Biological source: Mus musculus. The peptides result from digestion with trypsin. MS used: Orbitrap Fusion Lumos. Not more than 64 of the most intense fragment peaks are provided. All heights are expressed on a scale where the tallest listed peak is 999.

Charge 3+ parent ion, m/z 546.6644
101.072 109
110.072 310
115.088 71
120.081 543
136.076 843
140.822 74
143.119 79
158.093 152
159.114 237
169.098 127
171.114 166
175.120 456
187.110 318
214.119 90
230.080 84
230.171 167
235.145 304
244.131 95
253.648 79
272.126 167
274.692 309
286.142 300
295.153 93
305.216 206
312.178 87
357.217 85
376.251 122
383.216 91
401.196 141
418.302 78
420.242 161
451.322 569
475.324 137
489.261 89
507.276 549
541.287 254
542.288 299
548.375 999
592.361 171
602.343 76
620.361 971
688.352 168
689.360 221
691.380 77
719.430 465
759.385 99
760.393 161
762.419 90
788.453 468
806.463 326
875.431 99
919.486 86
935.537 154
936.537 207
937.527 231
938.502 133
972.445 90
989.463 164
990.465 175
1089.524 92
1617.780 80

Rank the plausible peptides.
#1 [TMTpro]-DSIVSVGQPK[TMTpro] [99%]

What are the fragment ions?
101.072 (immonium Q), 244.131 (internal SVG), 274.692 (y(2)++), 305.216 (whole tag), 420.242 (b(1)+), 451.322 (y(1)+), 489.261 (b(2)-H2O+), 507.276 (b(2)+), 548.375 (y(2)+), 592.361 (a(3)+), 620.361 (b(3)+), 719.430 (b(4)+), 788.453 (b(5)-H2O+), 806.463 (b(5)+)

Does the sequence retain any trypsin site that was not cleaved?
There are none.

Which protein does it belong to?
Synaptic vesicle glycoprotein 2C (Sv2c, Q69ZS6), residues 104 to 113.

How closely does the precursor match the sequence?
Calculated m/z: 546.6621; error: +4.2 ppm.

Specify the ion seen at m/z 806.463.
You are looking at b(5)+ at m/z 806.463, which corresponds to the first 5 residues (DSIVS), charge 1+.